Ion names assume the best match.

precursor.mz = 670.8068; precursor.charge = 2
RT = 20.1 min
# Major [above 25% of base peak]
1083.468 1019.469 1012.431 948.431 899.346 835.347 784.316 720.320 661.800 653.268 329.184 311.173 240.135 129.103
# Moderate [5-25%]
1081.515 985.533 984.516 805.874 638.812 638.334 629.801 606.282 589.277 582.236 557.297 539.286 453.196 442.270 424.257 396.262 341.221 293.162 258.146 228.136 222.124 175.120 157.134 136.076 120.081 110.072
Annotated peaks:
y1 175.120
b2-H2O 240.135
b2 258.146
b3-H2O 311.173
b3 329.184
b4-H2O 424.257
b4 442.270
y3 453.196
b5-H2O 539.286
b5 557.297
y4 582.236
y5-CH4SO 589.277
y10 2+ 606.282
y5 653.268
prec-H2O 2+ 661.800
y6-CH4SO 720.320
y6 784.316
y7-CH4SO 835.347
y7 899.346
y8-CH4SO 948.431
y8 1012.431
b9 1019.469
y9 1083.468
Sequences that fit:
1. EKALDMAEMM[Oxidation]R - 60%
2. EKALDMAEM[Oxidation]MR - 40%

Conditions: Organisms in this study: Nitratidesulfovibrio vulgaris str. Hildenborough and Methanococcus maripaludis S2. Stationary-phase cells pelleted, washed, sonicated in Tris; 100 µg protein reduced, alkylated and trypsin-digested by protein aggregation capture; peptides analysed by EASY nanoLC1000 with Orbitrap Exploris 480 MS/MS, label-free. Sample details: material: whole cells; medium: CCMA medium, anaerobic, 37 °C; time: stationary phase. Protease used: trypsin. Acquisition details: instrument Orbitrap Exploris 480, fragmentation HCD.